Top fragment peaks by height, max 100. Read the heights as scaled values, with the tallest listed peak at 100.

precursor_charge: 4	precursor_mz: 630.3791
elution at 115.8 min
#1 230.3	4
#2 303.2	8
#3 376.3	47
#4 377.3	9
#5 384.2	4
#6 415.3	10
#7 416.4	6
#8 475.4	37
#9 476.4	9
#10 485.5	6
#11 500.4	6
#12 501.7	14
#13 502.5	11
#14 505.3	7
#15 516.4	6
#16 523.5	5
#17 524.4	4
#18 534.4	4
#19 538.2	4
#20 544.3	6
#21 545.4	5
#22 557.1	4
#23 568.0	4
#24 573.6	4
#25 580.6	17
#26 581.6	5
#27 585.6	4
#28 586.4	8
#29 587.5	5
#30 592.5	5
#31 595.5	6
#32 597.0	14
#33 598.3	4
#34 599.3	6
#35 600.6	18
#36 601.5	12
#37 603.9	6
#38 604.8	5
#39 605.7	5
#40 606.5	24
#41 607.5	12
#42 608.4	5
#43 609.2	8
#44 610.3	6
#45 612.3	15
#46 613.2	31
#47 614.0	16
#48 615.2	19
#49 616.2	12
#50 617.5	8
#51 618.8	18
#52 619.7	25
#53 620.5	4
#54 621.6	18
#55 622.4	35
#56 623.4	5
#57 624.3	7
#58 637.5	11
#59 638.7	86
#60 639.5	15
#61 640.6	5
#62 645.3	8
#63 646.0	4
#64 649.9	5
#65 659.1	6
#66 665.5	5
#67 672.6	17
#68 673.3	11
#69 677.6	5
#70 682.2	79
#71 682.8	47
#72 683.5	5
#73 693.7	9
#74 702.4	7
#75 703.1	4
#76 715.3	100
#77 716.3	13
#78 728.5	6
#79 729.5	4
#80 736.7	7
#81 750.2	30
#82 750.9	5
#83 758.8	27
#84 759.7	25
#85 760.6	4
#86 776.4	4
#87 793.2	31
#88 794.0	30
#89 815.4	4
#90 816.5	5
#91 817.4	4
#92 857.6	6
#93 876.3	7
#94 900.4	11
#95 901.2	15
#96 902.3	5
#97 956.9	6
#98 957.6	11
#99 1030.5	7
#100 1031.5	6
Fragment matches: y1 at 376.3, y1 iso1 at 377.3, y2 at 475.4, y2 iso1 at 476.4, y3 at 606.5, y3 iso1 at 607.5, b9-18^2 at 693.7, b10-18^2 at 750.2, y5 at 776.4, b13^2 or b4-18 at 900.4
Top hit: (+229.16)-K(+229.16)EMALLATSLPEGIMVK(+229.16)
Certainty: secure
Close rivals: none
Mods: a TMT 6/10/11-plex tag on the N-terminus, a TMT 6/10/11-plex tag on K1 and a TMT 6/10/11-plex tag on K17
Formula: C105[13C]12H203N22[15N]3O30S2
Theoretical neutral mass: 2517.4883 Da
Mass error: -0.4 ppm
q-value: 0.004
Source protein: (E3-independent) E2 ubiquitin-conjugating enzyme (UBE2O, Q9C0C9)
Species: Homo sapiens
Observed mass: 2517.487 Da
Order taken from the database: K1-E12, G13-I14

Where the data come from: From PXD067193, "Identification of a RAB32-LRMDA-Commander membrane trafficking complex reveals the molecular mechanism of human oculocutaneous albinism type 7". Sample: Homo sapiens. Conditions of this sample: material: GFP-trap pulldown from cultured cells; treatment: GFP-trap pull-down; method: TMT 10plex, high-pH fractionated, SPS-MS3, Proteome Discoverer result file. Proteolysis: trypsin. Spectra were acquired by CID fragmentation. Fragment tolerance: 0.5 m/z.